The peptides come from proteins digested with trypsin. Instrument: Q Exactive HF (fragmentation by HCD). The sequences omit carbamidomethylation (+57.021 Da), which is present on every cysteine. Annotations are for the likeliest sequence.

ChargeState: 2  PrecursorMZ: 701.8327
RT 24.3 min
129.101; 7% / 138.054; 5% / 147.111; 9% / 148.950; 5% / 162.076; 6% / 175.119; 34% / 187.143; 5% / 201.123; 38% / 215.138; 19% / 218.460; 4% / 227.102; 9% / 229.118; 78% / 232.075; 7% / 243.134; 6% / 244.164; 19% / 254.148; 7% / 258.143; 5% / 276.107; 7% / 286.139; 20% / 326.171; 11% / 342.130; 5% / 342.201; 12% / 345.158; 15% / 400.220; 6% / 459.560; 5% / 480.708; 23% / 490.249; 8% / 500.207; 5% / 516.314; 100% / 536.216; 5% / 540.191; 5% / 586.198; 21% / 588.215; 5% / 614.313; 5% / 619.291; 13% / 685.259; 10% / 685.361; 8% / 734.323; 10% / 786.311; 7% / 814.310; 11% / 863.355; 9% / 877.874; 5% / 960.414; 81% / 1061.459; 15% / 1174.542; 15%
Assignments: y1 147.111; y4 490.249; y5 619.291; y6 734.323; y7 863.355; y8 960.414; y8^2 480.708; y9 1061.459; y10 1174.542; b2 229.118; b3 342.201; y1-18 129.101; y2-18 258.143; a2 201.123; internal LT-28 187.143; internal LT 215.138; internal PE 227.102; internal EL 243.134; internal PED 342.130; internal PEDED 586.198
Ranked matches:
1) VELTPEDEDVEK, almost certain
Mods: none; Chemical formula: C59H95N13O26; Calculated mass: 1401.6511 Da; Precursor error: -0.2 ppm; Intensity explained: 55%; Bonds covered: 8 of 11; Neutral mass: 1401.651 Da